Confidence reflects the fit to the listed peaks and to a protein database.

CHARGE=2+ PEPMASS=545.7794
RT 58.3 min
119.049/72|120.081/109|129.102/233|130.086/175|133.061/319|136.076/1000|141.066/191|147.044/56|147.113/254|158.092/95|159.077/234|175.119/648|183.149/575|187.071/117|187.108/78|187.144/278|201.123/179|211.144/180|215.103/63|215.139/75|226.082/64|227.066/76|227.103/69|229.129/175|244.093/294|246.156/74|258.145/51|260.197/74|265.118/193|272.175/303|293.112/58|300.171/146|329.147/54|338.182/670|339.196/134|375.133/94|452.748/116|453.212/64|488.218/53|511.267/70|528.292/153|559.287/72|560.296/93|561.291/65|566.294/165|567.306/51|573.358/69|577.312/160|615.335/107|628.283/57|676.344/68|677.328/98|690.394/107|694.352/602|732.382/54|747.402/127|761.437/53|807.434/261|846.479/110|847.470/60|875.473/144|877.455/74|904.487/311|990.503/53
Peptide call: GEPIQLDYR
Confidence in the match: 0.99
Chemical formula: C48H75N13O16
Calculated mass: 1089.5455 Da
Observed mass: 1089.544 Da
Order taken from the database: G1-E2
Interpreted peaks:
119.049/72 unknown|120.081/109 unknown|129.102/233 unknown|130.086/175 unknown|133.061/319 unknown|136.076/1000 Y immonium|141.066/191 unknown|147.044/56 unknown|147.113/254 unknown|158.092/95 y1-NH3|159.077/234 a2|175.119/648 y1|183.149/575 int(PI-CO)|187.071/117 b2|187.108/78 unknown|187.144/278 unknown|201.123/179 unknown|211.144/180 int(PI)|215.103/63 unknown|215.139/75 unknown|226.082/64 unknown|227.066/76 unknown|227.103/69 int(EP)|229.129/175 unknown|244.093/294 unknown|246.156/74 unknown|258.145/51 unknown|260.197/74 unknown|265.118/193 unknown|272.175/303 unknown|293.112/58 unknown|300.171/146 unknown|329.147/54 unknown|338.182/670 y2|339.196/134 unknown|375.133/94 unknown|452.748/116 y7++|453.212/64 y3|488.218/53 unknown|511.267/70 unknown|528.292/153 unknown|559.287/72 unknown|560.296/93 unknown|561.291/65 unknown|566.294/165 y4|567.306/51 unknown|573.358/69 unknown|577.312/160 unknown|615.335/107 unknown|628.283/57 unknown|676.344/68 y5-H2O|677.328/98 y5-NH3|690.394/107 unknown|694.352/602 y5|732.382/54 unknown|747.402/127 unknown|761.437/53 unknown|807.434/261 y6|846.479/110 unknown|847.470/60 unknown|875.473/144 unknown|877.455/74 unknown|904.487/311 y7|990.503/53 unknown

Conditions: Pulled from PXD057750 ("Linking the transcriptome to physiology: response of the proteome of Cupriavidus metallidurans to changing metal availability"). Organism of origin: Cupriavidus metallidurans CH34. Sample conditions: medium: Tris-buffered mineral salt medium with sodium gluconate. Digestion enzyme: trypsin. These are HCD spectra acquired on Orbitrap Exploris 480.